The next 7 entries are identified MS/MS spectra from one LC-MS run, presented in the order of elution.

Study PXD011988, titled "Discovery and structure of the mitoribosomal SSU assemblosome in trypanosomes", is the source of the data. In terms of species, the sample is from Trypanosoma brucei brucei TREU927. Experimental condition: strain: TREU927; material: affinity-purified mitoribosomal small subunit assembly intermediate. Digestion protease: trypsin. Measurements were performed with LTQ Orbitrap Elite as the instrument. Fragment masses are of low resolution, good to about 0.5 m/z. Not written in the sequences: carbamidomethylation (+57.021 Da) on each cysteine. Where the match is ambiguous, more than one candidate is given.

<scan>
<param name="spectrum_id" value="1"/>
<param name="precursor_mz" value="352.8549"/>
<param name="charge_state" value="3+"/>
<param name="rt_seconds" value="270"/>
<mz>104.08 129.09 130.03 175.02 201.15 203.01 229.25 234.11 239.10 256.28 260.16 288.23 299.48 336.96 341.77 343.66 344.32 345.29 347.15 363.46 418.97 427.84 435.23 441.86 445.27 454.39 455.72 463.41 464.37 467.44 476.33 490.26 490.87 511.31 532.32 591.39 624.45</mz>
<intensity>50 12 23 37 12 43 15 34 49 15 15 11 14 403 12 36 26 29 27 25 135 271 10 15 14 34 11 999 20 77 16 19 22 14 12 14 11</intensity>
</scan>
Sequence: MAETIHQVK
Certainty: very strong, 99%
Molecular formula: C45H77N13O14S
Share of listed intensity explained: 62%
Annotation: y8++ = 463.41 | y7++ = 427.84 | y7-H2O++ = 418.97 | b2+ = 203.01 | a2+ = 175.02 | y8-H2O++ = 454.39 | precursor-H2O+++ = 347.15 | y6++ = 363.46 | y1-NH3+ = 130.03

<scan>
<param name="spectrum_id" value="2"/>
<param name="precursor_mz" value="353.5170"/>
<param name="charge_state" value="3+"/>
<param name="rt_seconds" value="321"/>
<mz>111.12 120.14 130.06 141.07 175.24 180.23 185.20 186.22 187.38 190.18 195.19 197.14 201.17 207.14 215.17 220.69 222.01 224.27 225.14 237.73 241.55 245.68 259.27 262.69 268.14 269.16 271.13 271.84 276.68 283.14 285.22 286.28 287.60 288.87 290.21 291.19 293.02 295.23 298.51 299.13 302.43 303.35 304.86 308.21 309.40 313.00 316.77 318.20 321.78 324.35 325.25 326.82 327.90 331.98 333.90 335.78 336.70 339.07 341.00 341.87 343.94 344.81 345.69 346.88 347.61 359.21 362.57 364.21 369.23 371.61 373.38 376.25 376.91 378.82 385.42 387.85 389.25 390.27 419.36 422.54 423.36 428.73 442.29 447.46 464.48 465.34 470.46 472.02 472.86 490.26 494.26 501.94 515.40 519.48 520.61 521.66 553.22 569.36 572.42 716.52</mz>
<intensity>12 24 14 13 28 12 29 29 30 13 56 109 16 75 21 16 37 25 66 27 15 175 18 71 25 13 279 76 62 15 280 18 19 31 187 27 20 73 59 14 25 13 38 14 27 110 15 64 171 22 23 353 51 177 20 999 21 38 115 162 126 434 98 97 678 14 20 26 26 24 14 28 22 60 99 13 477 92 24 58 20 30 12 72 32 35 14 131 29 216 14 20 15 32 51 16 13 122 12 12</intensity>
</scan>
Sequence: FHGQVTVDR
Certainty: very strong, 99%
Molecular formula: C46H71N15O14
Share of listed intensity explained: 48%
Annotation: b6++ = 335.78 | precursor-H2O+++ = 347.61 | y3+ = 389.25 | b6-H2O++ = 326.82 | b2+ or b5++ = 285.22 | y4+ = 490.26 | y2+ = 290.21 | y4++ = 245.68 | b5+ = 569.36 | b7++ = 385.42 | y3+ M+1 = 390.27 | y5++ = 295.23 | y1+ = 175.24

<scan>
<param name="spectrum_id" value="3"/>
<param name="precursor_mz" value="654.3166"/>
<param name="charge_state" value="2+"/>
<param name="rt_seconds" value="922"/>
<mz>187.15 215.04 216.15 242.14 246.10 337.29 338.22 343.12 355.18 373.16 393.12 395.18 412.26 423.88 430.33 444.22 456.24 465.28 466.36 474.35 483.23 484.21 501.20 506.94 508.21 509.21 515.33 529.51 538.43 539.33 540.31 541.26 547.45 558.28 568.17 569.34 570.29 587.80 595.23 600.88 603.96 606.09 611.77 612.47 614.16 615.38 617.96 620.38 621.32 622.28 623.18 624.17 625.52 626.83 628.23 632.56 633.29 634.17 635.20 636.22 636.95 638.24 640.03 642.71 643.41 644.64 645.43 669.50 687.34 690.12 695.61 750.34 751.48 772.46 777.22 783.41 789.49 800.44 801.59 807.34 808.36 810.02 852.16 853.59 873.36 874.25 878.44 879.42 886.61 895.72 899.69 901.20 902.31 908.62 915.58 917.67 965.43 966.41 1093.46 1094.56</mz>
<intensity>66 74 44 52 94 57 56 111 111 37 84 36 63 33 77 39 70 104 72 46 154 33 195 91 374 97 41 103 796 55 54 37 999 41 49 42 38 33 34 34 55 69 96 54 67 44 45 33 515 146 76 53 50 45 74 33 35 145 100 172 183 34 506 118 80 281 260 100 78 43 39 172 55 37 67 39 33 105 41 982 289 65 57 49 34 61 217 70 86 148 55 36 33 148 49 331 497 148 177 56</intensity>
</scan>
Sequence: TLQSAGELDM[+15.9949]AR
Certainty: very strong, 99%
Molecular formula: C52H90N16O21S
Share of listed intensity explained: 56%
Annotation: y10++ = 547.45 | y7+ = 807.34 | y10-H2O++ = 538.43 | y5+ = 621.32 | y9+ = 965.43 | y4+ = 508.21 | y7+ M+1 = 808.36 | y8+ = 878.44 | b5+ = 501.20 | y10+ = 1093.46 | y6+ = 750.34 | b5-H2O+ = 483.23 | y9+ M+1 = 966.41 | y5+ M+1 = 622.28 | b3+ = 343.12 | b8+ = 800.44 | y4+ M+1 = 509.21 | y2+ = 246.10 | y3+ = 393.12 | b7+ = 687.34 | b4+ = 430.33 | b2+ = 215.04 | y8+ M+1 = 879.42 | a2+ = 187.15 | b4-H2O+ = 412.26 | y10+ M+1 = 1094.56 | y6+ M+1 = 751.48 | b9+ = 915.58 | b8+ M+1 = 801.59 | b6+ = 558.28 | b8-NH3+ = 783.41 | a8+ = 772.46

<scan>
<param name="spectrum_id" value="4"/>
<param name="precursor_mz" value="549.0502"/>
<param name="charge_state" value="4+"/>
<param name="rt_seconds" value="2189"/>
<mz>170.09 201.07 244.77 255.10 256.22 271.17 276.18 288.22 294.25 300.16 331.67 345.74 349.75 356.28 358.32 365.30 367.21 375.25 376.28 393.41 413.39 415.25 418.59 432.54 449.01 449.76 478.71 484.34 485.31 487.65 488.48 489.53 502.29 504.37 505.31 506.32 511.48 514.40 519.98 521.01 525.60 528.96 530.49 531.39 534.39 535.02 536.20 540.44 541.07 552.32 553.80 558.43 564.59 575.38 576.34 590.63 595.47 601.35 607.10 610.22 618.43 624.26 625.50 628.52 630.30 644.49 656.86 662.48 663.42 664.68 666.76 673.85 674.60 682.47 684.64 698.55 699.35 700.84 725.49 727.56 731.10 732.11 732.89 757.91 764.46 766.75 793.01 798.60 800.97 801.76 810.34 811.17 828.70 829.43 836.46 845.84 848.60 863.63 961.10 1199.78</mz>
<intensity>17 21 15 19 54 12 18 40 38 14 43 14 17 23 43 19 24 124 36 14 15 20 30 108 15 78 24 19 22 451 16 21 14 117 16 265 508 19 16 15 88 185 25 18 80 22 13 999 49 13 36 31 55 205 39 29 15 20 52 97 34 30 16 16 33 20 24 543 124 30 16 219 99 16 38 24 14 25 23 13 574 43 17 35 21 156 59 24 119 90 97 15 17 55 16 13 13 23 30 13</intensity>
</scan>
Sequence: RVPYPIHIELQNASAESIR
Certainty: very strong, 99%
Molecular formula: C97H157N29O29
Share of listed intensity explained: 55%
Annotation: b14+++ = 540.44 | b12++ = 731.10 | y6+ = 662.48 | b13+++ = 511.48 | y5+ = 575.38 | b13++ = 766.75 | y6+ M+1 = 663.42 | y3+ = 375.25 | b14-H2O++ = 800.97 | y4+ = 504.37 | b7++ = 432.54 | b10++ = 610.22 | b14++ = 810.34 | y8-H2O+ = 829.43 | b2+ = 256.22 | y5+ M+1 = 576.34 | y3+ M+1 = 376.28 | y7++ = 367.21 | b7+ = 863.63 | y4+ M+1 = 505.31

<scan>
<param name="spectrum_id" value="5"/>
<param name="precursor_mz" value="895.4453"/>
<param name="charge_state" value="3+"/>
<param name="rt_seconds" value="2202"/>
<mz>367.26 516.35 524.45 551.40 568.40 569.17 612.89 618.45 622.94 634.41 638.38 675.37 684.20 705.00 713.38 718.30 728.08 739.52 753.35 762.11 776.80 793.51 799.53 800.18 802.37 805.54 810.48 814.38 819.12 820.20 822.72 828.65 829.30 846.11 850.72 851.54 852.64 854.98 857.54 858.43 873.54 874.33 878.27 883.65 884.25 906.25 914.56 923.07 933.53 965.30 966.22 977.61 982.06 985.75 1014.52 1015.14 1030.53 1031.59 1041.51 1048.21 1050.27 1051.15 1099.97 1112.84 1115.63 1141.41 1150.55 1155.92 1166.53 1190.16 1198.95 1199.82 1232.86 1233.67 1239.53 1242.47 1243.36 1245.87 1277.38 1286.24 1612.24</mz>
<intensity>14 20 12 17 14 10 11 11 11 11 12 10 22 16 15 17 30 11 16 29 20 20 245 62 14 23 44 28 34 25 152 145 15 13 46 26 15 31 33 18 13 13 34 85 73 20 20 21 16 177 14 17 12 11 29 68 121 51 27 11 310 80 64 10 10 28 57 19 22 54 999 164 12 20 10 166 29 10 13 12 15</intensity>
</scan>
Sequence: NSSPTVAVTQFHGQSLPLETGASGGNK
Certainty: very strong, 99%
Molecular formula: C114H182N34O41
Share of listed intensity explained: 56%
Annotation: y24++ = 1198.95 | y21++ = 1050.27 | y24+++ = 799.53 | y19++ = 965.30 | y25++ = 1242.47 | y25-H2O+++ = 822.72 | y11+ = 1030.53 | y11+ M+1 = 1031.59 | y17++ = 850.72 | b16-H2O++ = 819.12 | b14++ = 728.08 | y20++ = 1014.52 | y16++ = 776.80 | y18++ = 914.56

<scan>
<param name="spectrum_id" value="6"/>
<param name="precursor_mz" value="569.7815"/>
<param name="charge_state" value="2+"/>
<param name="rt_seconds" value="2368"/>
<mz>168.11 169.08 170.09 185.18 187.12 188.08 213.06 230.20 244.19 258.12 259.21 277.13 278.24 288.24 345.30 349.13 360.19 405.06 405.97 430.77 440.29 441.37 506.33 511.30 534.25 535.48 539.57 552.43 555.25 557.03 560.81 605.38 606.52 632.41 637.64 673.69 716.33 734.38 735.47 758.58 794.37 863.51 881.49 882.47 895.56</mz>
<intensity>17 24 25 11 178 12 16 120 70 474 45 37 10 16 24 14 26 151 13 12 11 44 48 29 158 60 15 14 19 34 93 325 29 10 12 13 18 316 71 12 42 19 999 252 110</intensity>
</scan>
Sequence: AWFEPYTPK
Certainty: very strong, 99%
Molecular formula: C57H75N11O14
Share of listed intensity explained: 82%
Annotation: y7+ = 881.49 | b2+ = 258.12 | y5+ = 605.38 | y6+ = 734.38 | y7+ M+1 = 882.47 | b4+ = 534.25 | b3+ = 405.06 | a2+ = 230.20 | b7+ = 895.56 | precursor-H2O++ = 560.81 | y6+ M+1 = 735.47 | y2+ = 244.19 | a4+ = 506.33 | y7++ = 441.37 | b6+ = 794.37 | y5+ M+1 = 606.52 | y3+ = 345.30 | b3+ M+1 = 405.97

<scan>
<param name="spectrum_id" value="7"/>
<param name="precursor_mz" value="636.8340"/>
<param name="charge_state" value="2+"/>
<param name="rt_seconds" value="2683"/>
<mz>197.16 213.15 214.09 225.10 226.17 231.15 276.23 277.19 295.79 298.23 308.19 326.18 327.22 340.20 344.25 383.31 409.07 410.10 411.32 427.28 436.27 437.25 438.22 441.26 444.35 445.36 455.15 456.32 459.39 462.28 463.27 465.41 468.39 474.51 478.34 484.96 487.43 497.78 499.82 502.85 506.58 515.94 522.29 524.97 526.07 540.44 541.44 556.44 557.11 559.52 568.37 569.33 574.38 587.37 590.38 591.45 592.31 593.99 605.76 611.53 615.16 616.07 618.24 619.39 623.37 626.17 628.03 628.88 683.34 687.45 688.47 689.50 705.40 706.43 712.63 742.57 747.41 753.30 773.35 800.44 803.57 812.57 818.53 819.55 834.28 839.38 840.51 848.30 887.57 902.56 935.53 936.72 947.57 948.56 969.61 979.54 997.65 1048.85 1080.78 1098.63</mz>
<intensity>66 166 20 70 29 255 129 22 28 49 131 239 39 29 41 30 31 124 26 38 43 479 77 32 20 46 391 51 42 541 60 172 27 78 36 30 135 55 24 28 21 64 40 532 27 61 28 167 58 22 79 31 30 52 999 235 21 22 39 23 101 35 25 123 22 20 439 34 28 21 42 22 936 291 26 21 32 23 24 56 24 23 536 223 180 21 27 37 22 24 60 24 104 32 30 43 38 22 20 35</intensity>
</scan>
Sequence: [-17.0265]-QITEIDKWTR
Certainty: very strong, 99%
Molecular formula: C57H89N15O18
Share of listed intensity explained: 69%
Annotation: y4+ = 590.38 | y5+ = 705.40 | y3+ = 462.28 | y6+ = 818.53 | y8++ = 524.97 | b4-H2O+ = 437.25 | precursor-H2O++ = 628.03 | b4+ = 455.15 | y5+ M+1 = 706.43 | b3+ = 326.18 | y4+ M+1 = 591.45 | y6+ M+1 = 819.55 | y7-H2O++ = 465.41 | b3-H2O+ = 308.19 | y2+ = 276.23 | y6++ = 410.10 | y7+ = 947.57 | b5+ = 568.37 | b2+ = 225.10 | a2+ = 197.16 | y3+ M+1 = 463.27 | y6-H2O+ = 800.44 | b4+ M+1 = 456.32 | a3+ = 298.23 | b8-H2O+ = 979.54 | a4+ = 427.28 | b9+ = 1098.63 | y7+ M+1 = 948.56 | b5+ M+1 = 569.33 | b6+ = 683.34 | y5-H2O+ = 687.45